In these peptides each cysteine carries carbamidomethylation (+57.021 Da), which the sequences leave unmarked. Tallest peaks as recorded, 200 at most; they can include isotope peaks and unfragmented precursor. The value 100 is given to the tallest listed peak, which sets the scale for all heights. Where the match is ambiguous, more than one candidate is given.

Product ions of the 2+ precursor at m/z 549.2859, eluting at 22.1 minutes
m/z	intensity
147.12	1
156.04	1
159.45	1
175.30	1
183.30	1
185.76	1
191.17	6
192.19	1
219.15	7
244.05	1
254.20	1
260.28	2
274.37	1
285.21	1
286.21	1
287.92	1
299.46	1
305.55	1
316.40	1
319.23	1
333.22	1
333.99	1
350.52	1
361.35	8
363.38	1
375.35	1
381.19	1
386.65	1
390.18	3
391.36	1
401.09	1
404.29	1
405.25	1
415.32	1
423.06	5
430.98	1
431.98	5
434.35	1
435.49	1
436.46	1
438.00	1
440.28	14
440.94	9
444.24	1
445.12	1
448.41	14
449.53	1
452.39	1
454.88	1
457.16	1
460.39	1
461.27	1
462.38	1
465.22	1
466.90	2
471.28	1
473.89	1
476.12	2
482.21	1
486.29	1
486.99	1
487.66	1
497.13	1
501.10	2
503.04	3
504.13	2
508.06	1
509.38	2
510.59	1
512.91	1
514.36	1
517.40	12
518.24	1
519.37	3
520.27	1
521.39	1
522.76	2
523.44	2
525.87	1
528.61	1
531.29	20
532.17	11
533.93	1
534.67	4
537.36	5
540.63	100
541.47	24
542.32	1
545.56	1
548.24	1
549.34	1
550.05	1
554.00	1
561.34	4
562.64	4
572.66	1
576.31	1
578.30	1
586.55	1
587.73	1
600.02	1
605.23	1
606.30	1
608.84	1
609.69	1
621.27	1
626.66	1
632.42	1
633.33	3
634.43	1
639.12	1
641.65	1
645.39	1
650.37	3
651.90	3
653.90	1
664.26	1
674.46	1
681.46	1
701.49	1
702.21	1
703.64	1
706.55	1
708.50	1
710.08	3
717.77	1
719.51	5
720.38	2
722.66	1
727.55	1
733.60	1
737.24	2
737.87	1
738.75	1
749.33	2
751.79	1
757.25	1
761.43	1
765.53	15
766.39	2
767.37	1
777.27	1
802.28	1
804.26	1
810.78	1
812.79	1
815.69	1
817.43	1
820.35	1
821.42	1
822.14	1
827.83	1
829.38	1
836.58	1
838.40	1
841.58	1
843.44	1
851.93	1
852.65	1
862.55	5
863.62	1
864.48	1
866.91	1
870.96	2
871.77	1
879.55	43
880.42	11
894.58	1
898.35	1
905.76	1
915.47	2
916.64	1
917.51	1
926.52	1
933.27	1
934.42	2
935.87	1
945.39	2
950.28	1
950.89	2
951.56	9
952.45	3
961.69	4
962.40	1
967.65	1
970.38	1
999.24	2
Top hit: FANGM(ox)LSTLK (0.99)
Modifications: oxidation on M5 | Theoretical neutral mass: 1096.5587 Da | Error: -1.3 ppm | Matched intensity: 56% | Backbone bonds with an ion: 7 of 9
Ion assignments:
361.35,y3 +TLK
448.41,y4 +S
561.34,y5 +L
765.53,y7 +GM(ox)
879.55,y8 +N
440.28,y8^2
219.15,b2 +FA
390.18,b4 +NG
537.36,b5 +M(ox)
650.37,b6 +L
951.56,b9 +STL
862.55,y8-NH3
519.37,b5-H2O
633.33,b6-NH3
719.51,b7-H2O
191.17,a2
540.63,precursor-H2O^2
391.36,b4 13C
449.53,y4 13C
520.27,b5-H2O 13C
634.43,b6-NH3 13C
766.39,y7 13C
863.62,y8-NH3 13C
880.42,y8 13C
952.45,b9 13C

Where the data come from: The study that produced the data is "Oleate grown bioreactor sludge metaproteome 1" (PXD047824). Experimental condition: organism: bioreactor sludge microbial community; material: anaerobic bioreactor sludge; treatment: oleate (C18:1); medium: oleate; extract: SDS-PAGE gel fraction, trypsin digest; method: nanoLC-MS/MS, LTQ-Orbitrap. The digesting enzyme was trypsin. Precursors were fragmented using CID. The fragment scans are low resolution (about ±0.5 m/z).